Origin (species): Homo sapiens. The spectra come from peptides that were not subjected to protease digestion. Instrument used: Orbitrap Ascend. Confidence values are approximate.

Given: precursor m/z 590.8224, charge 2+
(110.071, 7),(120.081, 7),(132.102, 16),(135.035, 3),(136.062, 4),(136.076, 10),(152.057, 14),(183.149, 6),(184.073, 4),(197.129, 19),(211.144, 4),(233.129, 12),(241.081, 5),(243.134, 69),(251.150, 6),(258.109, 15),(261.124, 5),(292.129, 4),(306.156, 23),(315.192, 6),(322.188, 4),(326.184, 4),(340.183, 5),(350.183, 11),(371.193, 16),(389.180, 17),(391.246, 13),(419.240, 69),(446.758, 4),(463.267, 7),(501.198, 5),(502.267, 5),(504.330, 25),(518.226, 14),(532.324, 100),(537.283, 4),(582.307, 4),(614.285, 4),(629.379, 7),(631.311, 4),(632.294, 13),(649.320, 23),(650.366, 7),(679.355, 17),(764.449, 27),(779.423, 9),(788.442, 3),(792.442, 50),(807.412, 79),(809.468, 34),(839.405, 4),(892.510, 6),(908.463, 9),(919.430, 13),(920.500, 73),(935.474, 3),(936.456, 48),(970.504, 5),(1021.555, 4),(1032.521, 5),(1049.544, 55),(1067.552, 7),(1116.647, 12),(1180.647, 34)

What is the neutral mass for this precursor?
1179.630 Da, i.e. (m/z − 1.00728) × 2.

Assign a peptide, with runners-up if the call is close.
LPAHIPYQEL
Assignment confidence: high

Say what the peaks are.
y1 +L at 132.102; y5 at 649.320; y8 +AHI at 970.504; y9 +P at 1067.552; b2 +LP at 211.144; b4 +AH at 419.240; b5 +I at 532.324; b6 +P at 629.379; b6(2+) at 315.192; b7 +Y at 792.442; b8 +Q at 920.500; b9 +E at 1049.544; y2-H2O at 243.134; y3-H2O at 371.193; y5-H2O at 631.311; y5-NH3 at 632.294; b9-NH3 at 1032.521; a2 at 183.149; a4 at 391.246; a5 at 504.330; a7 at 764.449; a8 at 892.510; p-NH3(2+) at 582.307; int PY-CO at 233.129; int HI at 251.150; int QE at 258.109; int PY at 261.124; int YQ at 292.129; int PAH at 306.156; int AHI at 322.188; int PYQ at 389.180; int IPYQ at 502.267; int PYQE at 518.226; int PAHIPY at 679.355; Imm-H at 110.071; Imm-Y at 136.076

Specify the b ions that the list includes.
b2, b4, b5, b6, b7, b8 and b9.

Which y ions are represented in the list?
y1, y5, y8 and y9.